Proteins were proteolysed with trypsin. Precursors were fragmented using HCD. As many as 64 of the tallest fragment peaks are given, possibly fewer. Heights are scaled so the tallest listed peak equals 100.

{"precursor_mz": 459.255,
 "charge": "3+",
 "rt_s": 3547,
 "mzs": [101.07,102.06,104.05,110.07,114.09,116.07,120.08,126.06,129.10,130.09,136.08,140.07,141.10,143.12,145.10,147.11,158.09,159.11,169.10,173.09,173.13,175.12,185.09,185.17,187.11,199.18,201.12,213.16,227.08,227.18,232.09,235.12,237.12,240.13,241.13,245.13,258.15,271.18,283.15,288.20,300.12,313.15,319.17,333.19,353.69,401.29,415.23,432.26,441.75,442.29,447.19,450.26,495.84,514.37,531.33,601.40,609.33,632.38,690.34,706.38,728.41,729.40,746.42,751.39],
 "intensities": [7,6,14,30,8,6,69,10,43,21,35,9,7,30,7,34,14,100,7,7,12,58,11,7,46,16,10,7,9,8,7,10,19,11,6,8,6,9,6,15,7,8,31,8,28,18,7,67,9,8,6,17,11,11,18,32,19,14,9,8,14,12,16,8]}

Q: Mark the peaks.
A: y1-17 (158.09); a2 (159.11); b2-18 (169.10); y1 (175.12); b2 (187.11); SGS internal (232.09); GSI-18 internal (240.13); y2-17 (245.13); GSI internal (258.15); y3 (319.17); y4-17 (415.23); y4 (432.26); y5 (531.33); y6 (632.38); y7-18 (728.41); y7 (746.42)

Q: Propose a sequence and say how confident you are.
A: SVVSGSINTVLGSR [99%]

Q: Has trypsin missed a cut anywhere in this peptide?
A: Zero.

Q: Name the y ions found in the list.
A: y1, y3, y4, y5, y6 and y7.